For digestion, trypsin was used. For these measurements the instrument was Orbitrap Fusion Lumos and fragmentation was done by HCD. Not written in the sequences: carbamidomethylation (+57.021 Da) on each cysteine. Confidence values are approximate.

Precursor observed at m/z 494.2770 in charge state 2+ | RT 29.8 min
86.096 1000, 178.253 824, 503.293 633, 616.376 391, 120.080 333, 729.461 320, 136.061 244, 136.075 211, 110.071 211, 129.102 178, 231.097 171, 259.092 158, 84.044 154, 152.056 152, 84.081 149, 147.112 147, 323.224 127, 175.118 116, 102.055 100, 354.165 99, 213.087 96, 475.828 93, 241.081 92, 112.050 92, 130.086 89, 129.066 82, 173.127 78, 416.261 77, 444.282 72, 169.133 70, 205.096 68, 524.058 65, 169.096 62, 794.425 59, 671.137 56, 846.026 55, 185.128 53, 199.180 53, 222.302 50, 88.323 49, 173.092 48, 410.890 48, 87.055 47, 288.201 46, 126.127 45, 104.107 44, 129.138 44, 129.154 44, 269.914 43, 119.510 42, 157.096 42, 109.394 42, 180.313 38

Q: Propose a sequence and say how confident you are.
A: EEILSGALR (prob. 0.85)

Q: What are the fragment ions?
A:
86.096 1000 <immonium L/I>, 178.253 824 <unassigned>, 503.293 633 <y5>, 616.376 391 <y6>, 120.080 333 <unassigned>, 729.461 320 <y7>, 136.061 244 <unassigned>, 136.075 211 <unassigned>, 110.071 211 <unassigned>, 129.102 178 <unassigned>, 231.097 171 <a2>, 259.092 158 <b2>, 84.044 154 <immonium E-H2O>, 152.056 152 <unassigned>, 84.081 149 <unassigned>, 147.112 147 <unassigned>, 323.224 127 <unassigned>, 175.118 116 <y1>, 102.055 100 <a1>, 354.165 99 <b3-H2O>, 213.087 96 <unassigned>, 475.828 93 <unassigned>, 241.081 92 <b2-H2O>, 112.050 92 <unassigned>, 130.086 89 <unassigned>, 129.066 82 <internal GA>, 173.127 78 <unassigned>, 416.261 77 <y4>, 444.282 72 <unassigned>, 169.133 70 <unassigned>, 205.096 68 <unassigned>, 524.058 65 <unassigned>, 169.096 62 <unassigned>, 794.425 59 <unassigned>, 671.137 56 <unassigned>, 846.026 55 <unassigned>, 185.128 53 <internal AL>, 199.180 53 <unassigned>, 222.302 50 <unassigned>, 88.323 49 <unassigned>, 173.092 48 <unassigned>, 410.890 48 <unassigned>, 87.055 47 <unassigned>, 288.201 46 <y2>, 126.127 45 <unassigned>, 104.107 44 <unassigned>, 129.138 44 <unassigned>, 129.154 44 <unassigned>, 269.914 43 <unassigned>, 119.510 42 <unassigned>, 157.096 42 <unassigned>, 109.394 42 <unassigned>, 180.313 38 <unassigned>

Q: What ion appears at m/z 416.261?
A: At m/z 416.261: y4, corresponding to the last 4 residues (GALR), charge 1+.

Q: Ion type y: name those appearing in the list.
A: y1, y2, y4, y5, y6 and y7.

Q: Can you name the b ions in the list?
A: b2.